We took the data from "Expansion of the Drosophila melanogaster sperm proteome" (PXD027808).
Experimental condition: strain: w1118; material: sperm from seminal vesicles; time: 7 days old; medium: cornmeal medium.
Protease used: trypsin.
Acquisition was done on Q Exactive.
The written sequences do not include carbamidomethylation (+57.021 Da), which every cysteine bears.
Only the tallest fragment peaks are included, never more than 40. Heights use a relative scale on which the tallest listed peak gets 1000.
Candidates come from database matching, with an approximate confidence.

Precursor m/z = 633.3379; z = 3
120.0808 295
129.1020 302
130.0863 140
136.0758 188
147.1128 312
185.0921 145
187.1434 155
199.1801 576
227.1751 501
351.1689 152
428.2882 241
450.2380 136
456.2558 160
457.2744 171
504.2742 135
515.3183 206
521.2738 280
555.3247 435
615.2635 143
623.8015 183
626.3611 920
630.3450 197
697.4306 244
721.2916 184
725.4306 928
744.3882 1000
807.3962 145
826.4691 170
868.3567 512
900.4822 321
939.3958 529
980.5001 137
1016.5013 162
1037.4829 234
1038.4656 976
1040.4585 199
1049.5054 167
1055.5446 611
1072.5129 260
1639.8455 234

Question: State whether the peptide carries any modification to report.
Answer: The answer is no.

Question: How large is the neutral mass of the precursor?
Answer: The calculation (m/z − 1.00728) × 3 returns 1896.992 Da.

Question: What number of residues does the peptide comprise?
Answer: Residues: 19.

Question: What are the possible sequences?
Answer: {"RGEIVAVTGDGVNDSPALK": "99%"}

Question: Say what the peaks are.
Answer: {"y1-H2O": 129.1020, "y1-NH3": 130.0863, "y1": 147.1128, "int. SP": 185.0921, "y4": 428.2882, "b4": 456.2558, "y5": 515.3183, "b5": 555.3247, "b6": 626.3611, "y6": 630.3450, "a7": 697.4306, "b7": 725.4306, "y7": 744.3882, "y9": 900.4822, "b11": 1055.5446}

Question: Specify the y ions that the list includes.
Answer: y1, y4, y5, y6, y7 and y9.